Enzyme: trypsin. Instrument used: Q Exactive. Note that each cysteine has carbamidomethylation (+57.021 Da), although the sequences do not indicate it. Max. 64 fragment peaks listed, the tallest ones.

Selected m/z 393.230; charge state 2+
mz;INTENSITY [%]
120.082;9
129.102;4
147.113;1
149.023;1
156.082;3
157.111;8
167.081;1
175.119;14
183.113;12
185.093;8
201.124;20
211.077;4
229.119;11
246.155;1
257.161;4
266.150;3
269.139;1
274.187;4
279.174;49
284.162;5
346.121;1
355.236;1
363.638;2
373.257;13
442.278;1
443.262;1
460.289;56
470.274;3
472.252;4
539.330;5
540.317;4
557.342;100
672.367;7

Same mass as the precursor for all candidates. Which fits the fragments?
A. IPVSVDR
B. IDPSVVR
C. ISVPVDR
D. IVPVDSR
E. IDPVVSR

(B)

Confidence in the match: 99%
Assignments: 167.081 PS-H2O internal | 175.119 y1 | 185.093 PS internal | 201.124 a2 | 229.119 b2 | 257.161 y2-NH3 | 266.150 PSV-H2O internal | 274.187 y2 | 279.174 y5++ | 284.162 PSV internal | 373.257 y3 | 442.278 y4-H2O | 443.262 y4-NH3 | 460.289 y4 | 539.330 y5-H2O | 540.317 y5-NH3 | 557.342 y5 | 672.367 y6